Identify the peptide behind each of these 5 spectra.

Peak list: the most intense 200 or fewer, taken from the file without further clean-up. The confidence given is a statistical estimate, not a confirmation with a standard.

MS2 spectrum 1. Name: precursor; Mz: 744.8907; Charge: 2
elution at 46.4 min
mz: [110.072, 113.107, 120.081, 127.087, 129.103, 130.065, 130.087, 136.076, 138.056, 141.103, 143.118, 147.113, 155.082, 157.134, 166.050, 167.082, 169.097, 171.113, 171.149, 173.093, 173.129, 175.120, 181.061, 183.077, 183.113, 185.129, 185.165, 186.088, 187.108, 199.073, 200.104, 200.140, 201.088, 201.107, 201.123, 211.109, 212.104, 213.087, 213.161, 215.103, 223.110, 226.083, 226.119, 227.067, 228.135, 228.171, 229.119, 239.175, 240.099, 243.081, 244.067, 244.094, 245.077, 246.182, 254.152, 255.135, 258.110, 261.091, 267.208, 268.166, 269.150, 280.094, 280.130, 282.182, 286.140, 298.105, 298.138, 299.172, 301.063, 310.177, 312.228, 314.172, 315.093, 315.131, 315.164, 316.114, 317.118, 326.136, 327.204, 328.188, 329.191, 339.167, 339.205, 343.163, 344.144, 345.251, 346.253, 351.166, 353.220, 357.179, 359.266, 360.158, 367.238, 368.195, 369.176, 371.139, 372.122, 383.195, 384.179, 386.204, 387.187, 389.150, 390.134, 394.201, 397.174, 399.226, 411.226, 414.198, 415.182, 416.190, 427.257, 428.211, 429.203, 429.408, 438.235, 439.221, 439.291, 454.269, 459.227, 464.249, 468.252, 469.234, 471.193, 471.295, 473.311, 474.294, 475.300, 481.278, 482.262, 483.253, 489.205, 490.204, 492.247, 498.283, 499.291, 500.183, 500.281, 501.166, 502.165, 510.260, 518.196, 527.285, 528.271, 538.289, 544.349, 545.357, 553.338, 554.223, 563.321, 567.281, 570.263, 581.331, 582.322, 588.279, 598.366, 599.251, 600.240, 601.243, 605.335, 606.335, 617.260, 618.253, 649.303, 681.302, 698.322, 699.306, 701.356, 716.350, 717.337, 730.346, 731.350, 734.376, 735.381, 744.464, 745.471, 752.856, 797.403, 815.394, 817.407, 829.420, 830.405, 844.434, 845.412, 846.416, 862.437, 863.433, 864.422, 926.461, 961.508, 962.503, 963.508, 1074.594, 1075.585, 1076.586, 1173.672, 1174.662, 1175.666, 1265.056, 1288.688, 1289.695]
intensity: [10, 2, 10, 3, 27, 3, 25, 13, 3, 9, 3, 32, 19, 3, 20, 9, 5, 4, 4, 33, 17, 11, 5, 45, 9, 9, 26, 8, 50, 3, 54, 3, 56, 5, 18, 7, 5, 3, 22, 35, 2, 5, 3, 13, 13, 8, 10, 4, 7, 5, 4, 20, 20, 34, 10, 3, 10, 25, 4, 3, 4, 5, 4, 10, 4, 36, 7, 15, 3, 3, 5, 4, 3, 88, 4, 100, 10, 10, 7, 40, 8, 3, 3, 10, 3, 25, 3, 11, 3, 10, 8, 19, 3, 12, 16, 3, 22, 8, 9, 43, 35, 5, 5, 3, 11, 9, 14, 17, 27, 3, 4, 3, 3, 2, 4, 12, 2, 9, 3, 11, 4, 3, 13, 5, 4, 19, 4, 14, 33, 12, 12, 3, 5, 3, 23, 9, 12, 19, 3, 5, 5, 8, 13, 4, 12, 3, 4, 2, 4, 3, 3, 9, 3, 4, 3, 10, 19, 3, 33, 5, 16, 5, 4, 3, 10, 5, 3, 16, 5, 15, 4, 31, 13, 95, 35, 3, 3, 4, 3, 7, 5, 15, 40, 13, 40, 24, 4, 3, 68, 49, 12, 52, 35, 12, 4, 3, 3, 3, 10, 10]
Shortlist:
1. AQDVLVQEMEVVK selected as M+1 85%
2. AQ[+0.9840]DVLVQEMEVVK 5%
Either deamidation, or the instrument picked a heavier isotope.
Peak assignments, taking the likeliest candidate: 129.103 y1-H2O, 130.087 y1-NH3, 147.113 y1, 183.077 b2-NH3, 200.104 b2, 201.107 b2 isotope, 228.171 y2-H2O, 246.182 y2, 298.105 b3-NH3, 312.228 internal VLV, 315.131 b3, 328.188 internal DVL, 329.191 internal DVL isotope, 339.167 internal VQE-H2O, 343.163 internal QDV, 345.251 y3, 346.253 y3 isotope, 357.179 internal VQE, 360.158 internal MEV, 371.139 internal QEM-H2O, 372.122 internal EME-H2O, 386.204 a4, 389.150 internal QEM, 390.134 internal EME, 397.174 b4-NH3, 414.198 b4, 427.257 internal DVLV, 459.227 internal MEVV, 474.294 y4, 475.300 y4 isotope, 489.205 internal EMEV, 490.204 internal EMEV isotope, 499.291 a5, 510.260 b5-NH3, 518.196 internal QEME, 527.285 b5, 605.335 y5, 606.335 y5 isotope, 734.376 y6, 735.381 y6 isotope, 844.434 y7-H2O, 845.412 y7-NH3, 846.416 y7-NH3 isotope, 862.437 y7, 863.433 y7 isotope, 961.508 y8, 1074.594 y9, 1288.688 y11, 1289.695 y11 isotope

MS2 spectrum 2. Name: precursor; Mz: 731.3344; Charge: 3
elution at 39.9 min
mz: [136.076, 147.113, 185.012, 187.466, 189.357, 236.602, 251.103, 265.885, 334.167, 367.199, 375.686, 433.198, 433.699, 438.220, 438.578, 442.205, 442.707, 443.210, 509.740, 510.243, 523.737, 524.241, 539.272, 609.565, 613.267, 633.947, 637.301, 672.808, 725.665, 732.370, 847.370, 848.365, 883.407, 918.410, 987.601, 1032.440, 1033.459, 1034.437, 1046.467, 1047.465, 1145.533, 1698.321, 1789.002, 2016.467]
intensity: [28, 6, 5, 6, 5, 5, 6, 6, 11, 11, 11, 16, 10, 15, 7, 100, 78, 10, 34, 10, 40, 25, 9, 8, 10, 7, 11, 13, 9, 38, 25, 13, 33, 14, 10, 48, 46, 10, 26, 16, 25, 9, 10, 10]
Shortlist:
1. RSGHTQTDYINASFMDGYK selected as M+1 90%
Peak assignments: 136.076 immonium Y, 147.113 y1, 334.167 b6++, 367.199 y3, 375.686 b7-H2O++, 433.198 b8-H2O++, 433.699 b8-H2O++ isotope, 438.220 b4, 442.205 b8++, 442.707 b8++ isotope, 443.210 b8++ 2nd isotope, 523.737 b9++, 524.241 b9++ isotope, 539.272 b5, 613.267 y5, 637.301 b11++, 672.808 b12++, 847.370 y7, 883.407 b8, 918.410 y8, 1032.440 y9, 1046.467 b9, 1047.465 b9 isotope, 1145.533 y10

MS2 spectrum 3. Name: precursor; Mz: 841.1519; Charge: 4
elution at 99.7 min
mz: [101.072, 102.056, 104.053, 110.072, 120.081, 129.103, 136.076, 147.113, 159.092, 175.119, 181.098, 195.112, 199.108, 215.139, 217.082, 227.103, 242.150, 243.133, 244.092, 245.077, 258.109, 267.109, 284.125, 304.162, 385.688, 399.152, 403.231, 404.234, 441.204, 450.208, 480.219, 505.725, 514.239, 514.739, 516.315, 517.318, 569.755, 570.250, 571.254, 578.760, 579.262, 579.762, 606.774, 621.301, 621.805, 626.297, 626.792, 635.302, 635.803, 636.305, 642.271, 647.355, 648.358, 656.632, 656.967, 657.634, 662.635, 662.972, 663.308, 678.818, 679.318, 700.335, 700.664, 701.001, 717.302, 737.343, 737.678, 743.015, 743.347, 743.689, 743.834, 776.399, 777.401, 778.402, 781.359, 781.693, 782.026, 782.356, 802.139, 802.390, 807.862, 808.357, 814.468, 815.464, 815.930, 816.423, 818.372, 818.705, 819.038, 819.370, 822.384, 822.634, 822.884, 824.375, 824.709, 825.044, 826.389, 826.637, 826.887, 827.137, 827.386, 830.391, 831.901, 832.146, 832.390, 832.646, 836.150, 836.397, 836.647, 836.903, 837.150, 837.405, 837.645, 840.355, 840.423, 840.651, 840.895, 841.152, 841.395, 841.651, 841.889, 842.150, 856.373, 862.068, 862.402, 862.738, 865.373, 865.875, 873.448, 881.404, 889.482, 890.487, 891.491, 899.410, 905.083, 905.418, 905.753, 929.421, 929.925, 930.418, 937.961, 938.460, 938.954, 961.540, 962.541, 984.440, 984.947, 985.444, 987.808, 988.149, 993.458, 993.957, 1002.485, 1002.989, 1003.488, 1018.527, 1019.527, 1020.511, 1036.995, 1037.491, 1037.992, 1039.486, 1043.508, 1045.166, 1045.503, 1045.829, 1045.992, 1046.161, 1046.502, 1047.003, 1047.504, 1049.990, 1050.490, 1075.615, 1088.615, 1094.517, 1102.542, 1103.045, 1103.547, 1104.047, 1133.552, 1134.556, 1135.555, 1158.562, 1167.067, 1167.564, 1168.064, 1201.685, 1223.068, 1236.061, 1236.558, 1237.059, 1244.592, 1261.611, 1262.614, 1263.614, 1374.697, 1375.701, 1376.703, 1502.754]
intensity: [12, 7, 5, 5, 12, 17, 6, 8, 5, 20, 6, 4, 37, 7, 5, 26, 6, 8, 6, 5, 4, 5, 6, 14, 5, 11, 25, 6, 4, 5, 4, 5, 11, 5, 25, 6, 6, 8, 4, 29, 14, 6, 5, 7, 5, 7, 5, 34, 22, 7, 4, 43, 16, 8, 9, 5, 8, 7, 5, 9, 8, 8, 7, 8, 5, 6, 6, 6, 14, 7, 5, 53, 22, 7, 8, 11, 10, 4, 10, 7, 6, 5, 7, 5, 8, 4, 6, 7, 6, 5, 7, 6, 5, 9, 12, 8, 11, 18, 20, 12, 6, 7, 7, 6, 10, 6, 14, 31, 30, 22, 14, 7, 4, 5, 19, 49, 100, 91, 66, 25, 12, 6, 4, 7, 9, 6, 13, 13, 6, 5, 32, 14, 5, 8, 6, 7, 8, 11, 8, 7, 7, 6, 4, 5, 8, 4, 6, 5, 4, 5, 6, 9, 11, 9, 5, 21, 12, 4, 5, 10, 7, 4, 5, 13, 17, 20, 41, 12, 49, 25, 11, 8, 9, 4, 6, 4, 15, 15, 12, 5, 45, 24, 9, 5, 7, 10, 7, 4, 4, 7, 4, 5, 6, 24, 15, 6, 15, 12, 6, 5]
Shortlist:
1. [+42.0106]-DAGDKDKEQELSEEDKQLQDELEMLVER 90%
Peak assignments: 101.072 immonium Q, 102.056 immonium E, 104.053 immonium M, 175.119 y1, 215.139 internal EL-CO, 217.082 internal SE, 242.150 internal QL, 243.133 internal EL, 244.092 internal QD, 245.077 internal ED, 258.109 a3, 304.162 y2, 403.231 y3, 404.234 y3 isotope, 516.315 y4, 517.318 y4 isotope, 647.355 y5, 648.358 y5 isotope, 776.399 y6, 777.401 y6 isotope, 778.402 y6 2nd isotope, 815.930 y13++, 836.647 parent-H2O++++, 836.903 parent-H2O++++ isotope, 837.150 parent-H2O++++ 2nd isotope, 837.405 parent-H2O++++ 3rd isotope, 841.152 parent++++, 873.448 y14++, 889.482 y7, 890.487 y7 isotope, 891.491 y7 2nd isotope, 937.961 y15++, 938.460 y15++ isotope, 938.954 y15++ 2nd isotope, 1002.485 y16++, 1002.989 y16++ isotope, 1003.488 y16++ 2nd isotope, 1018.527 y8, 1019.527 y8 isotope, 1036.995 y17-H2O++, 1037.491 y17-NH3++, 1037.992 y17-NH3++ isotope, 1045.166 y26+++, 1045.503 y26+++ isotope, 1045.829 y26+++ 2nd isotope, 1045.992 y17++, 1046.161 y26+++ 3rd isotope, 1046.502 y17++ isotope, 1047.003 y17++ 2nd isotope, 1047.504 y17++ 3rd isotope, 1102.542 y18++, 1103.045 y18++ isotope, 1103.547 y18++ 2nd isotope, 1104.047 y18++ 3rd isotope, 1133.552 y9, 1134.556 y9 isotope, 1135.555 y9 2nd isotope, 1158.562 y19-NH3++, 1167.067 y19++, 1167.564 y19++ isotope, 1168.064 y19++ 2nd isotope, 1244.592 y10-NH3, 1261.611 y10, 1262.614 y10 isotope, 1263.614 y10 2nd isotope, 1374.697 y11, 1375.701 y11 isotope, 1376.703 y11 2nd isotope, 1502.754 y12

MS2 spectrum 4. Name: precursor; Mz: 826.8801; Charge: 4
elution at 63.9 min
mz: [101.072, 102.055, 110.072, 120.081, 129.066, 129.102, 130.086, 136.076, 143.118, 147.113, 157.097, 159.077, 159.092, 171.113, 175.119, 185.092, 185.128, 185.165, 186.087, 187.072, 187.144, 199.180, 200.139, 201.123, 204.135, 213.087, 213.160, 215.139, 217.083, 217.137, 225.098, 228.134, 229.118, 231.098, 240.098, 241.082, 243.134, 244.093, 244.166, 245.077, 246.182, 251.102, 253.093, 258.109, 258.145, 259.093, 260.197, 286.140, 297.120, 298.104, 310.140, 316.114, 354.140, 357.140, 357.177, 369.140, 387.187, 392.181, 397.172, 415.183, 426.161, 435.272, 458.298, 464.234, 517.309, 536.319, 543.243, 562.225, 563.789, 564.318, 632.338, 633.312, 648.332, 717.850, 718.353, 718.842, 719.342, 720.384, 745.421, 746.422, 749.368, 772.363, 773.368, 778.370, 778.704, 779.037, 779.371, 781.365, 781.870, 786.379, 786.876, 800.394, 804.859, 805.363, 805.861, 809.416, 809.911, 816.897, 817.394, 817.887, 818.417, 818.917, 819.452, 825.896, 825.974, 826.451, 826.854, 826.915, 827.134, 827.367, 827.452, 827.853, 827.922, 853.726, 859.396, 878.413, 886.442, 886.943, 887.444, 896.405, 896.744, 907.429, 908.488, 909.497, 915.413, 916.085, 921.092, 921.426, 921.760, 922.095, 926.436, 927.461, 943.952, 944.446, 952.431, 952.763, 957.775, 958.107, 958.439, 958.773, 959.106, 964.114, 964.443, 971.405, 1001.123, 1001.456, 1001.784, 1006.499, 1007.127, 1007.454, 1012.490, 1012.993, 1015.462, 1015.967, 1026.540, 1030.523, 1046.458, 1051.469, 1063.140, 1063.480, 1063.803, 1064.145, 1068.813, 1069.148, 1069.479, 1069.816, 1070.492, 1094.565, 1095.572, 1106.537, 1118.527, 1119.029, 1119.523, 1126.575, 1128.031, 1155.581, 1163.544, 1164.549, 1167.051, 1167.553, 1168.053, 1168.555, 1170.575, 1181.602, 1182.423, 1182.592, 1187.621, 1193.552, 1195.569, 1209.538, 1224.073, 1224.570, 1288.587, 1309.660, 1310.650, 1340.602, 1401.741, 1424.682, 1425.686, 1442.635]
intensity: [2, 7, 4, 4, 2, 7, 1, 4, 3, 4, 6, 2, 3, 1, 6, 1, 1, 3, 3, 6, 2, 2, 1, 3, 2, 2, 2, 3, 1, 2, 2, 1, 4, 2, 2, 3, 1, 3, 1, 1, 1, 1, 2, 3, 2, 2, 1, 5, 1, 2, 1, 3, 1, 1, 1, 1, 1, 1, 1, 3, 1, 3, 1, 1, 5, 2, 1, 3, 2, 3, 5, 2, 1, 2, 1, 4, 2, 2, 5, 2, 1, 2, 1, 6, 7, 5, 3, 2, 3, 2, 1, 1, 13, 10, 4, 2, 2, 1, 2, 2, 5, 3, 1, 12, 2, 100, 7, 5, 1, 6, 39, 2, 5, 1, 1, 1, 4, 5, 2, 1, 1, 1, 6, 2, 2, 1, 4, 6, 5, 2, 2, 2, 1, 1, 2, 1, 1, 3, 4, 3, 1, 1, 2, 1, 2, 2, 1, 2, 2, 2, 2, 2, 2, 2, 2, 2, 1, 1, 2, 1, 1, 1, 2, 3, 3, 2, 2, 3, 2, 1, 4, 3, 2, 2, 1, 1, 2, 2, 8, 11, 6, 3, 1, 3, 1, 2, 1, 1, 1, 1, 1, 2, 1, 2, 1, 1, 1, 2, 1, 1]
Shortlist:
1. VGEEQGQENPPDHDPIHDQSWYLDQTLR selected as M+1 90%
Peak assignments: 101.072 immonium Q, 102.055 immonium E, 110.072 immonium H, 129.102 a2, 136.076 immonium Y, 157.097 b2, 159.092 immonium W, 175.119 y1, 258.145 a3, 286.140 b3, 298.104 internal GEE-H2O, 310.140 internal PPD, 316.114 internal GEE, 357.177 internal LDQ, 387.187 a4, 392.181 internal YLD, 397.172 b4-H2O, 415.183 b4, 517.309 y4, 543.243 b5, 562.225 internal PPDHD, 632.338 y5, 745.421 y6, 746.422 y6 isotope, 772.363 y12-H2O++, 778.370 y19+++, 778.704 y19+++ isotope, 779.037 y19+++ 2nd isotope, 779.371 y19+++ 3rd isotope, 859.396 y21+++, 886.442 y14++, 886.943 y14++ isotope, 887.444 y14++ 2nd isotope, 908.488 y7, 909.497 y7 isotope, 921.092 y23+++, 921.426 y23+++ isotope, 921.760 y23+++ 2nd isotope, 922.095 y23+++ 3rd isotope, 943.952 y15++, 944.446 y15++ isotope, 971.405 b9, 1012.490 y16++, 1012.993 y16++ isotope, 1068.813 y27+++, 1069.148 y27+++ isotope, 1069.479 y27+++ 2nd isotope, 1069.816 y27+++ 3rd isotope, 1094.565 y8, 1095.572 y8 isotope, 1118.527 y18++, 1119.029 y18++ isotope, 1119.523 y18++ 2nd isotope, 1167.051 y19++, 1167.553 y19++ isotope, 1168.053 y19++ 2nd isotope, 1168.555 y19++ 3rd isotope, 1181.602 y9, 1224.073 y20++, 1224.570 y20++ isotope, 1288.587 y21++, 1309.660 y10, 1424.682 y11, 1425.686 y11 isotope

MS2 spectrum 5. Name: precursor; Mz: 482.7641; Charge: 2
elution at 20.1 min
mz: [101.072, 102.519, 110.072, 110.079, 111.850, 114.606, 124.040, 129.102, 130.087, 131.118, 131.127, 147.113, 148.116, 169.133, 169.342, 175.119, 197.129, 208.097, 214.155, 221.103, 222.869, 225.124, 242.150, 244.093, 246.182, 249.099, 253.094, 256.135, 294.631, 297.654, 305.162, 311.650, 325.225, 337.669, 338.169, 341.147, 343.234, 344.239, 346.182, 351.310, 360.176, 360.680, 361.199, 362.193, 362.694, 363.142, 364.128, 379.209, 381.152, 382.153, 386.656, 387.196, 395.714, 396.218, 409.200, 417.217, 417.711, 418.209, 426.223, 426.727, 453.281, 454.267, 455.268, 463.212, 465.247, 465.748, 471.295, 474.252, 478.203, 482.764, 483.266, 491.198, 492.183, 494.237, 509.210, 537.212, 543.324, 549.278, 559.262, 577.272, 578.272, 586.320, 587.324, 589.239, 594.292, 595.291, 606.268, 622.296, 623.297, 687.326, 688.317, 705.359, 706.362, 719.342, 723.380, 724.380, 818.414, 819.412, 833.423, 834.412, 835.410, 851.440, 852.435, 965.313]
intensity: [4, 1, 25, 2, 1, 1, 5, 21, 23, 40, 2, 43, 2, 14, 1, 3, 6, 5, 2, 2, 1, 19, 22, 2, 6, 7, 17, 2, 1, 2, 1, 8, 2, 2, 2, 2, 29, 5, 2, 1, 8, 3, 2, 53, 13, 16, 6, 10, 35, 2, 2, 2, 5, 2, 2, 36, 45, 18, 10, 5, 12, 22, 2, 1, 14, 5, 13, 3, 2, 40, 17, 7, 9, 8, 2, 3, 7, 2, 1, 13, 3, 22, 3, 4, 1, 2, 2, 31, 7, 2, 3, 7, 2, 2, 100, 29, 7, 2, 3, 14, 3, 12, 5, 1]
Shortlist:
1. IQHDQPVK 99%
Peak assignments: 101.072 immonium Q, 110.072 immonium H, 129.102 y1-H2O, 130.087 y1-NH3, 147.113 y1, 148.116 y1 isotope, 169.133 internal PV-CO, 197.129 internal PV, 214.155 a2, 225.124 b2-NH3, 242.150 b2, 244.093 internal DQ, 246.182 y2, 253.094 internal HD, 311.650 b5++, 325.225 y3-H2O, 341.147 internal DQP, 343.234 y3, 344.239 y3 isotope, 360.176 b6++, 360.680 b6++ isotope, 361.199 b3-H2O, 362.193 y6++, 362.694 y6++ isotope, 379.209 b3, 381.152 internal QHD, 382.153 internal QHD isotope, 417.217 y7-H2O++, 417.711 y7-NH3++, 418.209 y7-NH3++ isotope, 426.223 y7++, 426.727 y7++ isotope, 453.281 y4-H2O, 454.267 y4-NH3, 455.268 y4-NH3 isotope, 471.295 y4, 474.252 parent-NH3++, 478.203 internal HDQP, 482.764 parent++, 483.266 parent++ isotope, 494.237 b4, 509.210 internal QHDQ, 586.320 y5, 587.324 y5 isotope, 622.296 b5, 623.297 b5 isotope, 719.342 b6, 723.380 y6, 724.380 y6 isotope, 818.414 b7, 819.412 b7 isotope, 833.423 y7-H2O, 834.412 y7-NH3, 835.410 y7-NH3 isotope, 851.440 y7

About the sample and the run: The biological source of the sample is Homo sapiens. Digestion enzyme: trypsin. Fragmentation type: HCD.